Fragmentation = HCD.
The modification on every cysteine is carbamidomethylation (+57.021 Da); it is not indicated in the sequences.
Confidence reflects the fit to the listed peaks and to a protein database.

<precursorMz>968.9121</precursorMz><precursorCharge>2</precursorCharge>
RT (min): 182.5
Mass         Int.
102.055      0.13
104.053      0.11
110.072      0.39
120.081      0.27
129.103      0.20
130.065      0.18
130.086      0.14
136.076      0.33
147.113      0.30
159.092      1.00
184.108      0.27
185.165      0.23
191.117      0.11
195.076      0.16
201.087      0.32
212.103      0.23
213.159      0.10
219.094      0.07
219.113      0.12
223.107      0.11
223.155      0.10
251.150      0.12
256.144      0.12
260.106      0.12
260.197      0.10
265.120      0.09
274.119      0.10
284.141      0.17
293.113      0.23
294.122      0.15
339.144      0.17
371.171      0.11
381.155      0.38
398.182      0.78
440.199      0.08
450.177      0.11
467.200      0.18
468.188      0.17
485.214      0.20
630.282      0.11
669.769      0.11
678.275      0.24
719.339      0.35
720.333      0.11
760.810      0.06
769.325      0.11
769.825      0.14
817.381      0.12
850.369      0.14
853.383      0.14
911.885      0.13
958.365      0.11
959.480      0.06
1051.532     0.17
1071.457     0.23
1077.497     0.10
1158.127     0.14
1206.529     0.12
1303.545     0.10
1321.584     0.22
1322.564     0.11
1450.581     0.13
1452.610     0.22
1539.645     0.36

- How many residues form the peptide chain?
  A total of 16 residues.

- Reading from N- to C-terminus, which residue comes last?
  A, that is, alanine.

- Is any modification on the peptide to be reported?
  No modification to report.

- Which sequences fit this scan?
  * NPWSMDENLMHISYEA, 0.99

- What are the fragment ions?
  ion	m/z
imm(E)	102.055
imm(M)	104.053
imm(H)	110.072
imm(Y)	136.076
imm(W)	159.092
a2	184.108
b2-17	195.076
y2-18	201.087
b2	212.103
y2	219.094
int HI-28	223.155
int HI	251.150
int PW-28	256.144
int YE-28	265.120
int WS	274.119
int PW	284.141
int YE	293.113
int PWS	371.171
b3-17	381.155
b3	398.182
b4-18	467.200
b4-17	468.188
b4	485.214
b11-17^2+	669.769
b11^2+	678.275
y6	719.339
b13-18^2+	769.325
b13-17^2+	769.825
y7	850.369
y15^2+	911.885
y9	1077.497
y10	1206.529
y11-18	1303.545
y11	1321.584
y12	1452.610
y13	1539.645

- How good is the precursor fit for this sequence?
  m/z calculated: 968.9138. Resulting error: -1.8 ppm.

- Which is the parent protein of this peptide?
  Argininosuccinate synthase (ASS1, P00966), residues 177 to 192.